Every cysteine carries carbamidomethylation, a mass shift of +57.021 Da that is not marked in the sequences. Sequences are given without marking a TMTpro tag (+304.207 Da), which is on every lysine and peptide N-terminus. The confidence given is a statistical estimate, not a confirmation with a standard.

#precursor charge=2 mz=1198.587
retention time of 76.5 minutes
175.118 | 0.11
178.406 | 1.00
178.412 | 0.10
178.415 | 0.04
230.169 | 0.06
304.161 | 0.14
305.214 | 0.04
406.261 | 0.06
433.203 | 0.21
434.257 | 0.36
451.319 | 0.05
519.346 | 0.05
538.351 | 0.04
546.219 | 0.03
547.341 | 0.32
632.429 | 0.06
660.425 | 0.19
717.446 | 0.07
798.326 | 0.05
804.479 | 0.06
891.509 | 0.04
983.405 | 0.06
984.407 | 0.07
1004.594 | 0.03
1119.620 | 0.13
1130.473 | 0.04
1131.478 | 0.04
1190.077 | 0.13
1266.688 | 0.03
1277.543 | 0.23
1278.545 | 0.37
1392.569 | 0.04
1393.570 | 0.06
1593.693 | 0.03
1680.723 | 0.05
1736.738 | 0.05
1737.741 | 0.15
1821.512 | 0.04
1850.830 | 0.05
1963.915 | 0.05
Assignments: 175.118 y1, 304.161 y2, 305.214 whole tag, 406.261 a1, 433.203 y3, 434.257 b1, 519.346 a2, 547.341 b2, 632.429 a3, 660.425 b3, 717.446 b4, 798.326 y6, 804.479 b5, 891.509 b6, 983.405 y8, 984.407 y8 iso1, 1004.594 b7, 1119.620 b8, 1130.473 y9, 1131.478 y9 iso1, 1190.077 parent-NH3^2, 1266.688 b9, 1277.543 y10, 1392.569 y11, 1393.570 y11 iso1, 1736.738 y15
Best hit: ELIGSSLDFFGQSYDEER [0.99]
Molecular formula: C100[13C]7H159N23[15N]2O37; Intensity explained: 56%; Backbone bonds with an ion: 14 of 17; Protein: Kinesin-like protein KIF14 (KIF14, Q15058); Residues: 1244-1261; Precursor neutral mass: 2395.159 Da; Order not shown by the fragments: G11-Q12, S13-D15

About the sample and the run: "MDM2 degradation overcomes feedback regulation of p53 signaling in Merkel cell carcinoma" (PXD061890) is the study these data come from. The biological source of the sample is Homo sapiens. The protease used was trypsin. Acquired on Orbitrap Fusion Lumos with HCD.